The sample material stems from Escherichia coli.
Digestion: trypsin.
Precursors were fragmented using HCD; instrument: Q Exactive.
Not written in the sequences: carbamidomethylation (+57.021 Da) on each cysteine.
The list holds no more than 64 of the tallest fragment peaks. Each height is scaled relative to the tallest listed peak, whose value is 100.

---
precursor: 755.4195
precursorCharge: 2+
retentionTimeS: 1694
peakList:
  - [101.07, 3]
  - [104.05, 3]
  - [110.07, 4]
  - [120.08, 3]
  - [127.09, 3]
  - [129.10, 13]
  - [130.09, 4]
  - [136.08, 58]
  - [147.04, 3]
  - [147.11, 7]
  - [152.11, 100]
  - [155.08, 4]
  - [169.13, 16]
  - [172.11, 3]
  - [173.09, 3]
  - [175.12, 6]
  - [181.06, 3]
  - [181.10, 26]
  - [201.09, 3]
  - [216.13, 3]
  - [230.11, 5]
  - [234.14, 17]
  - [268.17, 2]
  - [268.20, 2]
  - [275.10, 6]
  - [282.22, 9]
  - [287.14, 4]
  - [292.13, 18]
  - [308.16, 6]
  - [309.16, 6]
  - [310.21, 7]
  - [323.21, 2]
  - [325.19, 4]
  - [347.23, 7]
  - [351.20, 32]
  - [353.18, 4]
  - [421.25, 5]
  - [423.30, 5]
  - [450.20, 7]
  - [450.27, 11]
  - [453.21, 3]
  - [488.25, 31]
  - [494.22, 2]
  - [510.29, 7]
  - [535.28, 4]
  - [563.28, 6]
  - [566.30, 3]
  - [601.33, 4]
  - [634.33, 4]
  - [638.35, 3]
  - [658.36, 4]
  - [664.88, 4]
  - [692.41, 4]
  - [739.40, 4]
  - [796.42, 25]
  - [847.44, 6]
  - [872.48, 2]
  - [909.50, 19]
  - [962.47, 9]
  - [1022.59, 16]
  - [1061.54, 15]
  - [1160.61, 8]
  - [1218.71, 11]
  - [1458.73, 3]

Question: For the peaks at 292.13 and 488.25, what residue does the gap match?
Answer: The gap is 196.12, which matches lysine (K) with crotonylation, residue mass 196.12.

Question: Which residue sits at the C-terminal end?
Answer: That is lysine (K).

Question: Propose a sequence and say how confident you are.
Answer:
1) YQK[Crotonyl]LLGTQYISK (confident)

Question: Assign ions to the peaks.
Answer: [(147.11, "y(1) +K"), (234.14, "y(2) +S"), (347.23, "y(3) +I"), (510.29, "y(4) +Y"), (638.35, "y(5) +Q"), (739.40, "y(6) +T"), (796.42, "y(7) +G"), (909.50, "y(8) +L"), (1022.59, "y(9) +L"), (1218.71, "y(10) +K[Crotonyl]"), (292.13, "b(2) +YQ"), (488.25, "b(3) +K[Crotonyl]"), (601.33, "b(4) +L"), (872.48, "b(7) +LGT"), (129.10, "y(1)-H2O"), (130.09, "y(1)-NH3"), (216.13, "y(2)-H2O"), (664.88, "y(11)-H2O^2+"), (275.10, "b(2)-NH3"), (287.14, "int. GTQ"), (423.30, "int. K[Crotonyl]LL"), (450.20, "int. GTQY"), (101.07, "Q immonium"), (136.08, "Y immonium")]

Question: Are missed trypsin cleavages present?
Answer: No, none.

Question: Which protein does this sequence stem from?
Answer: Multidrug efflux pump subunit AcrA (acrA, P0AE07), residues 129 to 140.

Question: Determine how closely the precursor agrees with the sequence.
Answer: Theoretical m/z 755.4192; mass error +0.4 ppm.

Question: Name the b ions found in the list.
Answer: b2, b3, b4 and b7.